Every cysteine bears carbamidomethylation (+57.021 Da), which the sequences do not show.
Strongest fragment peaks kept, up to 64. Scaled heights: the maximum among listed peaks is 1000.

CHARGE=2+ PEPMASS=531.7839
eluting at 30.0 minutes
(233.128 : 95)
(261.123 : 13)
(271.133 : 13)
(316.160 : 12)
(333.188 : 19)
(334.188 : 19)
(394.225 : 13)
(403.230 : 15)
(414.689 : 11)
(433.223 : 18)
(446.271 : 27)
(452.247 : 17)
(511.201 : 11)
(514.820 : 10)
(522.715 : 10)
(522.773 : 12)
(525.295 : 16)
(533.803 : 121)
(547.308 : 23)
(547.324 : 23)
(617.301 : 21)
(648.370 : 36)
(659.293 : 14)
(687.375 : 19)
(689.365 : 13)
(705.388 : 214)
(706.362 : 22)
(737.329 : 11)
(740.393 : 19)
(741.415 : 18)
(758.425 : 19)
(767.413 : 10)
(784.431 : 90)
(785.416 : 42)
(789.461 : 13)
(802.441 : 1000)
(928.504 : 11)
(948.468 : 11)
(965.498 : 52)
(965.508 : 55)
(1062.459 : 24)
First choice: PYPGTTLGTR
Match probability: 99%
Matched intensity: 76%
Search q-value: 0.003
Species: Caulobacter vibrioides
Observed mass: 1061.553 Da
Termini: one end was not made by the enzyme
Order not fixed by the main ion series: G8-R10
Interpreted peaks: y3 +GTR at 333.188; y4 +L at 446.271; y5 +T at 547.324; y6 +T at 648.370; y7 +G at 705.388; y8 +P at 802.441; y9 +Y at 965.508; b2 +PY at 261.123; b6 at 617.301; y3-NH3 at 316.160; y7-H2O at 687.375; y8-H2O at 784.431; y8-NH3 at 785.416; y9-NH3 at 948.468; a2 at 233.128; p-H2O 2+ at 522.773

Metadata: In terms of species, the sample is from Caulobacter vibrioides NA1000. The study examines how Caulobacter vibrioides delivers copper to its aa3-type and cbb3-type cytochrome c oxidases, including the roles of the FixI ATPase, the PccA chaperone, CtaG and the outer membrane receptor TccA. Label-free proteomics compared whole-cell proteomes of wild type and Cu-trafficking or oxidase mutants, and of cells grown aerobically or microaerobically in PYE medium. The sample: strain: NA1000; material: whole cells. The peptides result from digestion with trypsin. MS/MS acquired on timsTOF Pro.